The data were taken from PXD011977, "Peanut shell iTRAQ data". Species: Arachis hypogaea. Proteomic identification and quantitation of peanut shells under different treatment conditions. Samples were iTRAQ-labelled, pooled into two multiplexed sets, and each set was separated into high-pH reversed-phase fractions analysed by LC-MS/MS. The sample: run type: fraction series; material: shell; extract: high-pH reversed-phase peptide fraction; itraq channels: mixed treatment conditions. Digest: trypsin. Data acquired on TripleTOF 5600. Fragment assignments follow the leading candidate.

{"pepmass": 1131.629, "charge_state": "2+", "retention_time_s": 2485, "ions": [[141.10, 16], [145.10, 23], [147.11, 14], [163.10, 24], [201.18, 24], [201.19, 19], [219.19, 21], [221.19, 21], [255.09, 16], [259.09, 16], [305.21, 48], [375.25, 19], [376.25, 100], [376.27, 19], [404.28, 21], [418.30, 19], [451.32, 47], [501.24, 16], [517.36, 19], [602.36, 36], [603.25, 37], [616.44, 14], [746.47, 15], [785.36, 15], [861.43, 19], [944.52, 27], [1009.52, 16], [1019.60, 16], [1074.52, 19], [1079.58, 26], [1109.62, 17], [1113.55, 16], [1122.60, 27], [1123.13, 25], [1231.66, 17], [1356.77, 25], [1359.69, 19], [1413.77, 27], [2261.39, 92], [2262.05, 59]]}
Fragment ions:
m/z 602.36: y5
m/z 944.52: y8 +NID
m/z 1356.77: y12
m/z 1413.77: y13 +G
m/z 376.25: b1 +(itraq8)-A
m/z 1019.60: b7
m/z 1122.60: precursor-H2O²⁺
m/z 1123.13: precursor-NH3²⁺
Candidate: (itraq8)-APFTQGLGLENIDVVTQR
ID confidence: fairly high
Next best: none found
Modifications: an iTRAQ 8-plex tag on the N-terminus | Calculated mass: 2261.2322 Da | Explained intensity: 26% | Order taken from the database: P2-Q5, G8-E10, N11-D13, V14-R18